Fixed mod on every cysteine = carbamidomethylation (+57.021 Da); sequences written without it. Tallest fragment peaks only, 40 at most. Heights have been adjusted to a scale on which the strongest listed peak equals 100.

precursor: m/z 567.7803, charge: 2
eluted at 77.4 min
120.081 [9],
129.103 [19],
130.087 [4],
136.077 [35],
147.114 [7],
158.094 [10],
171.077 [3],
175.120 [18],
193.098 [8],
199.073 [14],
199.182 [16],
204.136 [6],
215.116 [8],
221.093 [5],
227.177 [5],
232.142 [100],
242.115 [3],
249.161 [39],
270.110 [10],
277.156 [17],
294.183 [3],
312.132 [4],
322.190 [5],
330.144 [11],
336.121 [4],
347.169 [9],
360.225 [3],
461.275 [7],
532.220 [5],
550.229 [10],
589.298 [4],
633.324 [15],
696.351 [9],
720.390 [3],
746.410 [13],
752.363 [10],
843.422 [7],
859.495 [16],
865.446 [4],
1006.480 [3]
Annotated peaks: 175.120: y1+; 232.142: y2+; 347.169: y3+; 589.298: y5+; 752.363: y6+; 865.446: y7+; 199.073: b2+; 270.110: b3+; 158.094: y1-NH3+; 215.116: y2-NH3+; 330.144: y3-NH3+; 171.077: a2+; 242.115: a3+; 249.161: int LY-CO; 277.156: int LY; 136.077: imm. Y
Rank 1: (+26)-DGALYELDGR
Posterior probability: 85%
Modifications: an acetaldehyde adduct on the N-terminus
Matched intensity: 61%
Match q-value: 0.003
Species: Bombyx mori
Measured neutral mass: 1133.546 Da
Stretches of unproven order: D1-G2, E6-L7

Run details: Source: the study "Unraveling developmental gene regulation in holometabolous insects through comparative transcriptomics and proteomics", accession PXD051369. The material is from Bombyx mori. Conditions of this sample: material: whole animal; time: egg, freshly laid (white); stage: egg. The sample was digested using trypsin. Peptides were fragmented with HCD and the spectra were recorded on Orbitrap Exploris 480.